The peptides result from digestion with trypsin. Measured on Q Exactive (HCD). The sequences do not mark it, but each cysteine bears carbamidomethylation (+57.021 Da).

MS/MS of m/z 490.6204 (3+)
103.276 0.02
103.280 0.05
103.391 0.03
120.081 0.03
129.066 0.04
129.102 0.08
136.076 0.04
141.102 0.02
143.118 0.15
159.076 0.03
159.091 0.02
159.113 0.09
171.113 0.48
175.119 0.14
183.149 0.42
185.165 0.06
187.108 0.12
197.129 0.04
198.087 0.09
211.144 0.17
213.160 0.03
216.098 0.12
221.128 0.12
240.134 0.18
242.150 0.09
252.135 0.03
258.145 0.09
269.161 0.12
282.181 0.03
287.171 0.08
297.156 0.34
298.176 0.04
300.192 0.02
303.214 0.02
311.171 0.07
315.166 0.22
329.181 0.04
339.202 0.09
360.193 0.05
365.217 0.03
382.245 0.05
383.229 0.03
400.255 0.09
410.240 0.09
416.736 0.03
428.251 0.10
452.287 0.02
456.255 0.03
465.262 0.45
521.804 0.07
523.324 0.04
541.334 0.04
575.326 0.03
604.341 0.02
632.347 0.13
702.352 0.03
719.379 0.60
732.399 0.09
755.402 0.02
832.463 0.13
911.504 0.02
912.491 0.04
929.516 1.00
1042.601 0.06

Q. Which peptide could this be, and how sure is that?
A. IGASVIPISGGNTKR
Estimated probability: 0.99
Close rivals: n/a

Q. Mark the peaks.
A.
y1	175.119
y2	303.214
y5	575.326
y6	632.347
y7	719.379
y7²⁺	360.193
y8	832.463
y8²⁺	416.736
y9	929.516
y9²⁺	465.262
y10	1042.601
y10²⁺	521.804
b2	171.113
b3	242.150
b4	329.181
b5	428.251
b6	541.334
y7-NH3	702.352
y9-H2O	911.504
y9-NH3	912.491
y9-H2O²⁺	456.255
b4-H2O	311.171
b5-H2O	410.240
b6-H2O	523.324
a2	143.118
a5	400.255
int. GA	129.066
int. AS	159.076
int. SV-CO	159.113
int. IP-CO	183.149
int. VI-CO	185.165
int. SV	187.108
int. NT-H2O	198.087
int. IP	211.144
int. VI	213.160
int. NT	216.098
int. ASV-H2O	240.134
int. ASV	258.145
int. SVI-H2O	282.181
int. PIS	298.176
int. SVI	300.192
int. GASV	315.166